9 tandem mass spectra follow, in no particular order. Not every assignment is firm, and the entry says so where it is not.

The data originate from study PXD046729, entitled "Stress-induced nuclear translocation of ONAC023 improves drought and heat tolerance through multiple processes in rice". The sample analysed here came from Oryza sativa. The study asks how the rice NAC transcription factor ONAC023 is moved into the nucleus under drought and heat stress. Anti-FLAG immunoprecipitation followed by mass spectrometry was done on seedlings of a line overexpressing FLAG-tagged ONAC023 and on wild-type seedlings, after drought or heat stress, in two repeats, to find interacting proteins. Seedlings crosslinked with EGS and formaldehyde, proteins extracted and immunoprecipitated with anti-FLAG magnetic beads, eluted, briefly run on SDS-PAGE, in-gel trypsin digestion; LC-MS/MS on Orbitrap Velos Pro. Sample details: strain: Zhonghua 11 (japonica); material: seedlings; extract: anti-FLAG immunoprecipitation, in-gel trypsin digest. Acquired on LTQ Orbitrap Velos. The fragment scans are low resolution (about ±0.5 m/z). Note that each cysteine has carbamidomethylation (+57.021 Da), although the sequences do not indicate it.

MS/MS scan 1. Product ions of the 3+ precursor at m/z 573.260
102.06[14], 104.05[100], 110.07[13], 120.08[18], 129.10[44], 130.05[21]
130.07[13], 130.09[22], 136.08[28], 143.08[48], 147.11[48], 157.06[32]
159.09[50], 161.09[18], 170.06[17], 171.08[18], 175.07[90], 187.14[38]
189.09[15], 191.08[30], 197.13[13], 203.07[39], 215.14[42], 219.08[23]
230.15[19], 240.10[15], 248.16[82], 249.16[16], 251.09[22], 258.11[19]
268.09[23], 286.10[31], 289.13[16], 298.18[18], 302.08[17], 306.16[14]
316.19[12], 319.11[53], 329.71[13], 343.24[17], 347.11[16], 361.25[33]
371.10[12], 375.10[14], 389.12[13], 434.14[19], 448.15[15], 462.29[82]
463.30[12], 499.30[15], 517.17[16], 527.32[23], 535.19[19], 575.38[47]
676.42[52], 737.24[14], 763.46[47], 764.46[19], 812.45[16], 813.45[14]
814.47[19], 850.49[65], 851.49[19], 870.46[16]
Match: no peptide assigned

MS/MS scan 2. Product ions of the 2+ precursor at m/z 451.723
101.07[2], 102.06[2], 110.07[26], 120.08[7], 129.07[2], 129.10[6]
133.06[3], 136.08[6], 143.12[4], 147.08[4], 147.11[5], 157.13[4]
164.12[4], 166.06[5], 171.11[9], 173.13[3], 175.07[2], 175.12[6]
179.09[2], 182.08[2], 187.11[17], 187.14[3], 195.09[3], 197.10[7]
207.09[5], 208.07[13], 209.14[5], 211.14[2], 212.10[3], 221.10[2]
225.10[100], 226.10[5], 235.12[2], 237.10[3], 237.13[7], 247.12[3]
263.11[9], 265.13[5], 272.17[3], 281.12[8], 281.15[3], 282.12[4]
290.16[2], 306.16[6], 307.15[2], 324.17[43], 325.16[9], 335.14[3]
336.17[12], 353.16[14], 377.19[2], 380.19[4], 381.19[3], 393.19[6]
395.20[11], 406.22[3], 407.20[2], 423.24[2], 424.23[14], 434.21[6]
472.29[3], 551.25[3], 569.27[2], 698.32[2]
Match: T[Phospho]GLVASFK (confidence 0.95)
Ion assignments: 120.08 [imm(F)], 129.10 [y1-18], 147.11 [y1], 211.14 [a2], 221.10 [b2-18], 324.17 [a3], 353.16 [b4-98], 424.23 [b5-98], 551.25 [y5]

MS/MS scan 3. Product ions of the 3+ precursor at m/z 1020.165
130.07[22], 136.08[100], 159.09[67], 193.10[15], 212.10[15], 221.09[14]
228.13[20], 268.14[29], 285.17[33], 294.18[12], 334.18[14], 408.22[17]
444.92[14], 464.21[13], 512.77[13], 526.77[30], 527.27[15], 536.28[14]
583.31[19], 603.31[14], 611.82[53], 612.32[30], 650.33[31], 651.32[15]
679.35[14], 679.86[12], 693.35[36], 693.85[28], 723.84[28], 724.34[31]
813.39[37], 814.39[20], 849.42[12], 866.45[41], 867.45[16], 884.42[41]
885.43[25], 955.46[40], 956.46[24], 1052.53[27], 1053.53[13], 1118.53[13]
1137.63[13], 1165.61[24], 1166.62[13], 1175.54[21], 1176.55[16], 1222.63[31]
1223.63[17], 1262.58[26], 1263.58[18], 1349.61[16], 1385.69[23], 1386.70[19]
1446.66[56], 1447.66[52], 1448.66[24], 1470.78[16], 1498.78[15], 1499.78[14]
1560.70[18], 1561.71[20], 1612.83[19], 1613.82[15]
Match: no peptide assigned

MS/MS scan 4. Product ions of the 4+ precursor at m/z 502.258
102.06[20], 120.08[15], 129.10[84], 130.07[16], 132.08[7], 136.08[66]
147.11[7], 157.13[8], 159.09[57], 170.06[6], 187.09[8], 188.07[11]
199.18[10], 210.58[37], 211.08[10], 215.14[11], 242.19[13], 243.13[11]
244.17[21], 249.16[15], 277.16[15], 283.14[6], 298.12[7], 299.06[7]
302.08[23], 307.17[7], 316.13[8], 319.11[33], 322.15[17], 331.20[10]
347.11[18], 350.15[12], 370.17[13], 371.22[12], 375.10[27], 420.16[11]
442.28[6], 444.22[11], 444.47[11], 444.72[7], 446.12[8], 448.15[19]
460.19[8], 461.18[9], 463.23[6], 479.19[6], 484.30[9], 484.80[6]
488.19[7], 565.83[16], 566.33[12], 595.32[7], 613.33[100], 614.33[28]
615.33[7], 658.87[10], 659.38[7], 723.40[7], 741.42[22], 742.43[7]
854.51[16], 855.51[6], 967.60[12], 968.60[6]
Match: no confident match

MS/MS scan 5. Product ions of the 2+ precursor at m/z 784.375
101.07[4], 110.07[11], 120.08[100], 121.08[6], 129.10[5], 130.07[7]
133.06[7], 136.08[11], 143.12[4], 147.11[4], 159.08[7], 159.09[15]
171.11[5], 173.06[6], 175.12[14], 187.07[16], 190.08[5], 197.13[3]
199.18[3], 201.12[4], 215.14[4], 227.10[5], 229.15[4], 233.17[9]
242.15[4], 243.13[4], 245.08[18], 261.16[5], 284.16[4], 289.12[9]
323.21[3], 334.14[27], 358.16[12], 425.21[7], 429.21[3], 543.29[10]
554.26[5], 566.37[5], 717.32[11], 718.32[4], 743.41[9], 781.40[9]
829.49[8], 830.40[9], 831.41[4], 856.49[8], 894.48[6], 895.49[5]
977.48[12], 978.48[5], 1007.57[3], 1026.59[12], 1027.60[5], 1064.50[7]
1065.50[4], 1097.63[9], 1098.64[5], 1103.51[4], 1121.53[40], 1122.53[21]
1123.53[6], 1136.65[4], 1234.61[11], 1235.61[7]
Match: unknown

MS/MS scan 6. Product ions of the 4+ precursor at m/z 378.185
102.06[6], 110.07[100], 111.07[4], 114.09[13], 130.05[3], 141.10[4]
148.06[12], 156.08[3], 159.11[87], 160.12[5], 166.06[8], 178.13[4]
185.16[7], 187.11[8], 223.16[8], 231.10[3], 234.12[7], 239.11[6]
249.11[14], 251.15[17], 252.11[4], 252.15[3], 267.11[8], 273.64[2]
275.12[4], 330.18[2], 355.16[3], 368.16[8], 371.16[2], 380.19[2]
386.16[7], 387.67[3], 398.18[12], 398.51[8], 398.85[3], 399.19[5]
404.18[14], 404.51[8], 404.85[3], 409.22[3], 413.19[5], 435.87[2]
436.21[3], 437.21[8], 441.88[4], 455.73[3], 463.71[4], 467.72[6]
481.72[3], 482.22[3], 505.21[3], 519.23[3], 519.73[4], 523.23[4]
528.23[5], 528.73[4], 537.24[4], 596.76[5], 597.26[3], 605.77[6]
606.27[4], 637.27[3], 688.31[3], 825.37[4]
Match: not identified

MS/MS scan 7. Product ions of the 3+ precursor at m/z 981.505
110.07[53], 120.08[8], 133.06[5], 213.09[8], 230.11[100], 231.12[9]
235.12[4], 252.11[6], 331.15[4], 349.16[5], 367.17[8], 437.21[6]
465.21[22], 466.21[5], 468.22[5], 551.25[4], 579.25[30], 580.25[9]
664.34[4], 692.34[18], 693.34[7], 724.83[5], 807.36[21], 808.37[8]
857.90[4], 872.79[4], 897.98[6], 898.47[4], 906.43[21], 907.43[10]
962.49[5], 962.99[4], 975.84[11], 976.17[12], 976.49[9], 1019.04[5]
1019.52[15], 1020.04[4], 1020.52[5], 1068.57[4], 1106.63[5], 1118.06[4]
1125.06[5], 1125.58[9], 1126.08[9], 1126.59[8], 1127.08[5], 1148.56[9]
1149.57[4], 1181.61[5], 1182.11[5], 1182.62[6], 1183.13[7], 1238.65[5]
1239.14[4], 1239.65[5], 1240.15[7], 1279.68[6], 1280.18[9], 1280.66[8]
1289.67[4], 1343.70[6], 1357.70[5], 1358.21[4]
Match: not identified

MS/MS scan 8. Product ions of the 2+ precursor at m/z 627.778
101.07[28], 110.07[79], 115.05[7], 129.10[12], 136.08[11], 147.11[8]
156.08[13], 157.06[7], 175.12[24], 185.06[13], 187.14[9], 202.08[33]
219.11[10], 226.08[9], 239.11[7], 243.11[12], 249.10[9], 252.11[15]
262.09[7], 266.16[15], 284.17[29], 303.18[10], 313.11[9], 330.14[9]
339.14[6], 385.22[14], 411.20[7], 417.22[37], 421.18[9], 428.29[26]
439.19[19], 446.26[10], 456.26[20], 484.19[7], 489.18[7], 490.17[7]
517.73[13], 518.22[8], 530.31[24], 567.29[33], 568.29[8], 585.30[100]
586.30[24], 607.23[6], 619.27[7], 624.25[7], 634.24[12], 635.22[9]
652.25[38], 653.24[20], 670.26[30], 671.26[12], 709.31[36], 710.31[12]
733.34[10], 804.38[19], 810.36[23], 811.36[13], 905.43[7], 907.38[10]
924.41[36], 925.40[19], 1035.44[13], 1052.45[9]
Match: LSKLCS[Phospho]T[Phospho]RK with an M+2 precursor (confidence 0.99)
Ion assignments: 129.10 [y1-18], 147.11 [y1], 303.18 [y2], 484.19 [y3], 585.30 [b5-17], 586.30 [b5-17 isotope], 634.24 [y4-17], 907.38 [y6-17], 924.41 [y6], 925.40 [y6 isotope], 1035.44 [y7-17], 1052.45 [y7]

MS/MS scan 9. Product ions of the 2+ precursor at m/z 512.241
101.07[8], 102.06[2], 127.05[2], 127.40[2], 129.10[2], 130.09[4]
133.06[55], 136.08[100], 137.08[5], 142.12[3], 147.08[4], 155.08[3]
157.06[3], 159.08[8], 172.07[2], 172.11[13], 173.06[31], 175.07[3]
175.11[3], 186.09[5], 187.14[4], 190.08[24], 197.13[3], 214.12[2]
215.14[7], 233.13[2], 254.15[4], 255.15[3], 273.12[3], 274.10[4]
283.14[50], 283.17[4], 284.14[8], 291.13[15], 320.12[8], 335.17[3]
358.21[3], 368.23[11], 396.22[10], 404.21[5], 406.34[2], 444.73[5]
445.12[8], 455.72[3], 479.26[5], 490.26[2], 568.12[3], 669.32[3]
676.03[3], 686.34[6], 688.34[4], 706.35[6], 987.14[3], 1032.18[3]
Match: no reliable match